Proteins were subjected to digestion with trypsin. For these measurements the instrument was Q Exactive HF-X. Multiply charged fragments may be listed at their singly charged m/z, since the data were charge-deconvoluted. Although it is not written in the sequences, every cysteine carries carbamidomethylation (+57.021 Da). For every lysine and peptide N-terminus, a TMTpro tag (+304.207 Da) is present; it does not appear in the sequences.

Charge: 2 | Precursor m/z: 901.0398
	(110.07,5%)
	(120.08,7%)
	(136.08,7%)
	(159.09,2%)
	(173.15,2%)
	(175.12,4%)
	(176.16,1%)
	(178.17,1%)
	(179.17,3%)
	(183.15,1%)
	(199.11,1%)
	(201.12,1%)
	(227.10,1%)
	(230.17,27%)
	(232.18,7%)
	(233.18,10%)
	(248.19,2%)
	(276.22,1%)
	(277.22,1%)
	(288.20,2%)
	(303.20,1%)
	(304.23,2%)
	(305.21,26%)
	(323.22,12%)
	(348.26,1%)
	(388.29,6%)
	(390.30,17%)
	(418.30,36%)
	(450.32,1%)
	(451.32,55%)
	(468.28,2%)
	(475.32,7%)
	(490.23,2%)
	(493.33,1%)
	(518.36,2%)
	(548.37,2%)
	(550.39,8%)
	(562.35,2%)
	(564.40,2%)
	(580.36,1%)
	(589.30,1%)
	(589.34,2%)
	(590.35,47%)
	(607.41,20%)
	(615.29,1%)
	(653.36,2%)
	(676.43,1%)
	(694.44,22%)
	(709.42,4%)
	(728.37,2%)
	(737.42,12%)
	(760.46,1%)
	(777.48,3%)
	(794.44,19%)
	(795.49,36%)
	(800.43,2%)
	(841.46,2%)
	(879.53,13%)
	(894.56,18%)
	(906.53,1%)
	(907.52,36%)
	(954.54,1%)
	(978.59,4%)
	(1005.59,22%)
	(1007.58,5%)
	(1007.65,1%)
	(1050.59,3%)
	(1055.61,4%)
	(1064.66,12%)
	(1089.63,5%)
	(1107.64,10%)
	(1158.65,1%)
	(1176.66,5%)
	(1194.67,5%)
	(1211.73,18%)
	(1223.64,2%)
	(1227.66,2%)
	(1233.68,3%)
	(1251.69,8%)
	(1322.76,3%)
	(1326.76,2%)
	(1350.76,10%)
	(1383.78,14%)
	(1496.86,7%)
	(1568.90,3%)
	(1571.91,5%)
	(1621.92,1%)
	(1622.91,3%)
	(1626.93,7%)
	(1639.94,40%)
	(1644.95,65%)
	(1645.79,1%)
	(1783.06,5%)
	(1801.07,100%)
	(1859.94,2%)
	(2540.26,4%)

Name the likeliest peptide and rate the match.
IGDFGLVTSGVK - very high, 99%

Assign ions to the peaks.
451.32 is y1 +K, 550.39 is y2 +V, 607.41 is y3 +G, 694.44 is y4 +S, 795.49 is y5 +T, 894.56 is y6 +V, 1064.66 is y8 +GL, 1211.73 is y9 +F, 1326.76 is y10 +D, 1383.78 is y11 +G, 418.30 is b1 +I, 475.32 is b2 +G, 590.35 is b3 +D, 737.42 is b4 +F, 794.44 is b5 +G, 907.52 is b6 +L, 1107.64 is b8 +VT, 1194.67 is b9 +S, 1251.69 is b10 +G, 1350.76 is b11 +V, 676.43 is y4-H2O, 777.48 is y5-H2O, 1089.63 is b8-H2O, 1176.66 is b9-H2O, 1233.68 is b10-H2O, 390.30 is a1, 562.35 is a3, 709.42 is a4, 879.53 is a6, 1322.76 is a11, 1801.07 is prec, 201.12 is VT internal, 120.08 is immonium F, 305.21 is cleaved tag

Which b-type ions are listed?
b1, b2, b3, b4, b5, b6, b8, b9, b10 and b11.

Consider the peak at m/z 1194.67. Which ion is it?
m/z 1194.67 corresponds to b9, i.e. the first 9 residues (IGDFGLVTS), charge 1+.